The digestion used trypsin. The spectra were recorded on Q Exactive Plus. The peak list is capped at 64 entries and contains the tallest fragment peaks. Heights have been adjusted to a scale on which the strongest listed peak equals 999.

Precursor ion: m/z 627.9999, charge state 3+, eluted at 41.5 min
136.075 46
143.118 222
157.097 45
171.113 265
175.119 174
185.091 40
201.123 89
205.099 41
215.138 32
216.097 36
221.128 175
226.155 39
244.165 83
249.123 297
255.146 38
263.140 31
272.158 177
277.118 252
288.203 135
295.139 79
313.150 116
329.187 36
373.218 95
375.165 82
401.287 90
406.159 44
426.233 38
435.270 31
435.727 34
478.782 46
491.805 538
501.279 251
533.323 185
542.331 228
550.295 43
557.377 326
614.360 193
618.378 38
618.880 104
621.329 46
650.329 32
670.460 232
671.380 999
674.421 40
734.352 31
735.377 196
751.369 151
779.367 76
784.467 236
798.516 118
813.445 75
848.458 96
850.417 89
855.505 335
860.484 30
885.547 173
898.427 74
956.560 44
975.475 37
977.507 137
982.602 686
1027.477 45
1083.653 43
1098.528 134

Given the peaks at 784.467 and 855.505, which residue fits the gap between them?
Spacing 71.038 -> alanine (A), residue mass 71.037.

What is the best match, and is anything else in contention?
TFKPYNFEALGIQTPR
Estimated confidence: very strong

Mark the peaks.
immonium Y (136.075); y1 (175.119); a2 (221.128); b2 (249.123); y2-NH3 (255.146); y3 (373.218); internal PYN (375.165); y4 (501.279); y5 (614.360); y6 (671.380); b6-NH3 (734.352); b6 (751.369); y7 (784.467); y8 (855.505); b8 (1027.477); b9 (1098.528)

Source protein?
phenylalanine--tRNA ligase (NEZAVI_LOCUS9356, A0A9P0MKZ4), residues 206 to 221.